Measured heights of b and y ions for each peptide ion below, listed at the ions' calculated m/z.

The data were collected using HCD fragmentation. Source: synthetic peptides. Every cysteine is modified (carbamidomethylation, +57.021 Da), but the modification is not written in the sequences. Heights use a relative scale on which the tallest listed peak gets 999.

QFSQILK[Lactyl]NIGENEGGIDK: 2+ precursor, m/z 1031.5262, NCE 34
> 147.1128|773 [y1]
> 262.1397|356 [y2]
> 276.1343|294 [b2]
> 363.1663|479 [b3]
> 432.2453|160 [y4]
> 489.2667|594 [y5]
> 491.2249|222 [b4]
> 732.3522|174 [y7]
> 861.3948|286 [y8]
> 918.4163|999 [y9]
> 1145.5433|974 [y11]
> 1345.6594|574 [y12]
> 1458.7434|378 [y13]

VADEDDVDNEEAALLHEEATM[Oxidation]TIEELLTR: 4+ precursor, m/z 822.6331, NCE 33
> 171.1128|96 [b2]
> 175.1190|139 [y1]
> 251.6710|14 [y4^2]
> 276.1666|255 [y2]
> 286.1397|85 [b3]
> 389.2507|290 [y3]
> 415.1823|41 [b4]
> 437.2556|14 [y7^2]
> 502.3347|255 [y4]
> 530.2093|63 [b5]
> 631.3774|423 [y5]
> 645.2362|122 [b6]
> 744.3046|79 [b7]
> 760.4199|999 [y6]
> 776.3821|19 [y13^2]
> 859.3316|70 [b8]
> 868.8841|19 [b16^2]
> 873.5040|299 [y7]
> 933.4054|24 [b17^2]
> 973.3745|27 [b9]
> 974.5517|309 [y8]
> 997.9267|42 [b18^2]
> 1033.4453|50 [b19^2]
> 1083.9691|30 [b20^2]
> 1102.4171|39 [b10]
> 1231.4597|20 [b11]
> 1302.4968|26 [b12]
> 1373.5339|20 [b13]
> 1486.6180|19 [b14]
> 1736.7610|17 [b16]

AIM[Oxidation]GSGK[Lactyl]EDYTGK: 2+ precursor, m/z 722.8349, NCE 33
> 147.1128|100 [y1]
> 185.1284|443 [b2]
> 204.1343|310 [y2]
> 305.1819|352 [y3]
> 332.1638|228 [b3]
> 389.1853|36 [b4]
> 456.7191|24 [y7^2]
> 468.2453|286 [y4]
> 476.2173|21 [b5]
> 485.2298|54 [y8^2]
> 528.7458|22 [y9^2]
> 583.2722|266 [y5]
> 630.7743|127 [y11^2]
> 687.3163|19 [y12^2]
> 712.3148|362 [y6]
> 733.3549|8 [b7]
> 912.4309|130 [y7]
> 969.4524|455 [y8]
> 977.4244|8 [b9]
> 1056.4844|294 [y9]
> 1113.5059|999 [y10]
> 1260.5413|267 [y11]

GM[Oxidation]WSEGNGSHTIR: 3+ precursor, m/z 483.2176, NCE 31
> 175.1190|260 [y1]
> 205.0641|999 [b2]
> 263.6584|117 [y4^2]
> 288.2030|144 [y2]
> 307.1745|26 [y5^2]
> 335.6852|97 [y6^2]
> 389.2507|378 [y3]
> 391.1435|68 [b3]
> 392.7067|117 [y7^2]
> 421.2174|378 [y8^2]
> 478.1755|7 [b4]
> 485.7387|266 [y9^2]
> 526.3096|262 [y4]
> 529.2547|704 [y10^2]
> 607.2181|6 [b5]
> 613.3416|92 [y5]
> 622.2944|416 [y11^2]
> 664.2396|3 [b6]
> 670.3631|353 [y6]
> 695.8121|29 [y12^2]
> 784.4060|116 [y7]
> 841.4275|479 [y8]
> 922.3359|10 [b9]
> 970.4701|267 [y9]
> 1057.5021|294 [y10]

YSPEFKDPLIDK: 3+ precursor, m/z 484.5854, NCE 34
> 147.1128|689 [y1]
> 251.1026|193 [b2]
> 262.1397|650 [y2]
> 293.1840|162 [y5^2]
> 348.1554|70 [b3]
> 375.2238|359 [y3]
> 414.7449|50 [y7^2]
> 488.3079|50 [y4]
> 552.8004|67 [y9^2]
> 585.3607|999 [y5]
> 601.3268|181 [y10^2]
> 644.8428|90 [y11^2]
> 700.3876|216 [y6]
> 828.4825|141 [y7]
> 975.5510|309 [y8]
> 1104.5935|78 [y9]

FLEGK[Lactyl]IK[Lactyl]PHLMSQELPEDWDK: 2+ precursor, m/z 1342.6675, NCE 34
> 147.1128|101 [y1]
> 261.1598|203 [b2]
> 262.1397|207 [y2]
> 390.2024|76 [b3]
> 447.2238|55 [b4]
> 448.2191|393 [y3]
> 563.2460|257 [y4]
> 647.3399|243 [b5]
> 692.2886|66 [y5]
> 760.4240|97 [b6]
> 789.3414|999 [y6]
> 862.9011|33 [y14^2]
> 902.4254|214 [y7]
> 960.5400|70 [b7]
> 1031.4680|57 [y8]
> 1194.6517|87 [b9]
> 1246.5586|127 [y10]
> 1307.7358|70 [b10]
> 1377.5991|75 [y11]
> 1490.6832|76 [y12]
> 1627.7421|58 [y13]
> 1724.7948|334 [y14]
> 1782.9094|106 [b14]
> 1895.9935|80 [b15]
> 1924.9109|35 [y15]

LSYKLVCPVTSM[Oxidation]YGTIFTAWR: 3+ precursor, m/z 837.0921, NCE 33
> 175.1190|103 [y1]
> 201.1234|31 [b2]
> 533.2831|123 [y4]
> 680.3515|337 [y5]
> 725.3452|74 [y12^2]
> 793.4355|145 [y6]
> 951.5047|999 [y8]

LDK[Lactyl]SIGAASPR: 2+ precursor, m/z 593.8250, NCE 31
> 175.1190|854 [y1]
> 229.1183|280 [b2]
> 272.1717|494 [y2]
> 359.2037|200 [y3]
> 379.2082|150 [b7^2]
> 429.2344|220 [b3]
> 430.2408|164 [y4]
> 458.2427|18 [b9^2]
> 479.7694|131 [y9^2]
> 501.2780|89 [y5]
> 537.2829|54 [y10^2]
> 558.2994|797 [y6]
> 629.3505|335 [b5]
> 671.3835|415 [y7]
> 758.4155|999 [y8]
> 915.4782|65 [b9]
> 958.5316|170 [y9]
> 1073.5586|164 [y10]

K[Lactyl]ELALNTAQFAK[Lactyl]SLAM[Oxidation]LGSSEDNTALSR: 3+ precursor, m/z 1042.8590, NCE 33
> 175.1190|87 [y1]
> 262.1510|31 [y2]
> 330.1660|23 [b2]
> 375.2350|11 [y3]
> 443.2500|23 [b3]
> 446.2722|19 [y4]
> 453.2198|18 [y8^2]
> 514.2871|19 [b4]
> 627.3712|16 [b5]
> 630.3351|28 [b11^2]
> 661.3628|35 [y6]
> 730.3932|33 [b12^2]
> 776.3897|17 [y7]
> 905.4323|55 [y8]
> 992.4644|29 [y9]
> 1041.5575|18 [b9]
> 1043.5096|999 [y19^2]
> 1068.0563|15 [b19^2]
> 1079.4963|33 [y10]
> 1136.5178|105 [y11]
> 1249.6019|45 [y12]
> 1250.6028|41 [y23^2]
> 1396.6373|24 [y13]
> 1467.6744|29 [y14]

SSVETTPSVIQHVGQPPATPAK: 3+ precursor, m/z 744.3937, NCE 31
> 147.1128|999 [y1]
> 175.0713|175 [b2]
> 274.1397|201 [b3]
> 315.2027|324 [y3]
> 341.2001|146 [y7^2]
> 403.1823|117 [b4]
> 416.2504|219 [y4]
> 551.8038|54 [y11^2]
> 584.3402|25 [y6]
> 633.8199|27 [b12^2]
> 672.3751|186 [y13^2]
> 681.3930|639 [y7]
> 702.3304|68 [b7]
> 711.8648|9 [b14^2]
> 721.9094|77 [y14^2]
> 765.4254|51 [y15^2]
> 813.9517|831 [y16^2]
> 824.4205|24 [b16^2]
> 864.4756|306 [y17^2]
> 866.4730|399 [y9]
> 914.9995|159 [y18^2]
> 979.5208|191 [y19^2]
> 1102.6003|300 [y11]
> 1230.6589|84 [y12]
> 1343.7430|70 [y13]
> 1442.8114|9 [y14]

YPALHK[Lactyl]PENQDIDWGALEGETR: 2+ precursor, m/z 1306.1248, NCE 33
> 175.1190|168 [y1]
> 261.1234|151 [b2]
> 276.1666|230 [y2]
> 332.1605|276 [b3]
> 445.2445|107 [b4]
> 462.2307|318 [y4]
> 582.3035|489 [b5]
> 591.2733|70 [y5]
> 704.3574|69 [y6]
> 775.3945|80 [y7]
> 782.4196|748 [b6]
> 832.4159|189 [y8]
> 1015.4767|55 [y17^2]
> 1018.4952|999 [y9]
> 1084.0061|88 [y18^2]
> 1133.5222|173 [y10]
> 1140.5482|30 [y19^2]
> 1224.5931|60 [y21^2]
> 1246.6062|350 [y11]
> 1361.6332|72 [y12]
> 1365.6433|52 [b11]
> 1478.7274|36 [b12]
> 1489.6918|38 [y13]
> 1593.7544|105 [b13]
> 1603.7347|99 [y14]
> 1829.8301|893 [y16]

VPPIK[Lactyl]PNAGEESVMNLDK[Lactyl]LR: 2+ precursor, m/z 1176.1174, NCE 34
> 175.1190|999 [y1]
> 197.1284|886 [b2]
> 288.2030|388 [y2]
> 294.1812|312 [b3]
> 407.2653|179 [b4]
> 488.3191|859 [y3]
> 603.3461|159 [y4]
> 607.3813|799 [b5]
> 830.4730|208 [y6]
> 961.5135|153 [y7]
> 1060.5819|232 [y8]
> 1126.5833|183 [y19^2]
> 1276.6566|298 [y10]
> 1462.7206|294 [y12]
> 1744.8534|954 [y15]

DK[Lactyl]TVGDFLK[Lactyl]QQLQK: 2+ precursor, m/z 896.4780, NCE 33
> 147.1128|821 [y1]
> 275.1714|310 [y2]
> 316.1503|989 [b2]
> 388.2554|176 [y3]
> 417.1980|771 [b3]
> 516.3140|240 [y4]
> 644.3726|262 [y5]
> 844.4887|558 [y6]
> 957.5728|157 [y7]
> 1104.6411|169 [y8]
> 1219.6681|286 [y9]
> 1276.6896|999 [y10]
> 1375.7579|282 [y11]
> 1476.8057|369 [y12]